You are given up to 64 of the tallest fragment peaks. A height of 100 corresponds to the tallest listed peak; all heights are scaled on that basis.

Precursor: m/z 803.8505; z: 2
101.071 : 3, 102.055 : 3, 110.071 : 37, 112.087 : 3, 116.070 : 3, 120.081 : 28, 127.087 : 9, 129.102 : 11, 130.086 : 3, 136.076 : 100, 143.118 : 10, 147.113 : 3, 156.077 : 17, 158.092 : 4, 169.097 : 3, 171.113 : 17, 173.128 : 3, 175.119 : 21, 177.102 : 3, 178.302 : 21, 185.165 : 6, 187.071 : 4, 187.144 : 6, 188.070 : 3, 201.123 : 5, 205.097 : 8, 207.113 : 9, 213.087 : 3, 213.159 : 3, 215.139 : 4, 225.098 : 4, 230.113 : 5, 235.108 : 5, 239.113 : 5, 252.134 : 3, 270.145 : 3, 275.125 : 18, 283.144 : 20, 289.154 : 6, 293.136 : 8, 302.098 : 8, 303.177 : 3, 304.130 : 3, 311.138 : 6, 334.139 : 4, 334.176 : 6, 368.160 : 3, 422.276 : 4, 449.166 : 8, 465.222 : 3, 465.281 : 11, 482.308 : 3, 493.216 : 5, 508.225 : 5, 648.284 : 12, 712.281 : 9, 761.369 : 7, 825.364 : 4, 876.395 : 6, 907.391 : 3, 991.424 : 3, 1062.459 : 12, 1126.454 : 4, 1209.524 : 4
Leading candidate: VAYFGEDIGM(ox)NTHH (confidence 99%)
Mods: oxidation on M10 | Molecular formula: C70H99N19O23S | Precursor mass error: -1.1 ppm | Explained intensity: 69% | Backbone bonds with an ion: 8 of 13 | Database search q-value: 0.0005 | Order not fixed by the main ion series: V1-A2, G5-D7, G9-M10, N11-T12
Assigned peaks: 156.077 y1, 293.136 y2, 508.225 y4, 712.281 y6, 825.364 y7, 1126.454 y10, 171.113 b2, 334.176 b3, 275.125 y2-H2O, 648.284 y6-CH4SO, 761.369 y7-CH4SO, 876.395 y8-CH4SO, 1062.459 y10-CH4SO, 1209.524 y11-CH4SO, 143.118 a2, 177.102 int FG-CO, 187.071 int GE, 205.097 int FG, 207.113 int AY-CO, 235.108 int AY, 239.113 int TH, 283.144 int YF-CO, 302.098 int GED, 311.138 int YF, 334.139 int FGE, 368.160 int YFG, 449.166 int FGED, 102.055 imm(E), 110.071 imm(H), 120.081 imm(F), 136.076 imm(Y)

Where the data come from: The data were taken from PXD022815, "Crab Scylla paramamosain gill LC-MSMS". The specimen is from Scylla paramamosain. Proteins were cut into peptides with trypsin. Fragment spectra were generated by HCD and measured on Orbitrap Fusion Lumos.